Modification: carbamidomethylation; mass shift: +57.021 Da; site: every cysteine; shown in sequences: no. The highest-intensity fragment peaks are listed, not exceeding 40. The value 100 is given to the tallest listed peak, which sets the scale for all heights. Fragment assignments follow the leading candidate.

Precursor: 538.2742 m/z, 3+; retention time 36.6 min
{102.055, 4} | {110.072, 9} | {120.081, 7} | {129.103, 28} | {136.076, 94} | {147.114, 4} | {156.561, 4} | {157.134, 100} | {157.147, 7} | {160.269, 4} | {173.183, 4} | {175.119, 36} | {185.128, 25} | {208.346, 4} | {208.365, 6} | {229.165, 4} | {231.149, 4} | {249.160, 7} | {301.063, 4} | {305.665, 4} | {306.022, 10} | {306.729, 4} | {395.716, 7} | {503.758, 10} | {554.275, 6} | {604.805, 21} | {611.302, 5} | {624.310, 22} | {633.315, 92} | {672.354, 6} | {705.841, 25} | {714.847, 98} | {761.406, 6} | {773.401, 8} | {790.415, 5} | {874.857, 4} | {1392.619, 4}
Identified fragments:
y1 175.119
y6++ 395.716
y8++ 503.758
y9++ 554.275
y10++ 604.805
y11++ 633.315
y12++ 714.847
b2 185.128
y5-NH3 672.354
y6-NH3 773.401
y11-H2O++ 624.310
y12-H2O++ 705.841
a2 157.134
Imm-E 102.055
Imm-Y 136.076
Sequence: ALYGTTSETATWRR
P(correct): 0.99
Competing matches: none in contention
Mods: none; Share of listed intensity explained: 80%; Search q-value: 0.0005; From protein: Neprilysin (MME, P08473); Residues: 397-410; Order not fixed by the main ion series: A1-L2, S7-E8, T9-R13

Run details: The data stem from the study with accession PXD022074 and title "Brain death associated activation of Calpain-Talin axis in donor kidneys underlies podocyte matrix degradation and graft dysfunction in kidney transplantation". Sampled organism(s): Homo sapiens. Sample details: run type: fraction series; material: kidney cortex biopsy, pooled; fraction: gel slice 08. Digestion protease: trypsin. Spectrometer: Q Exactive HF.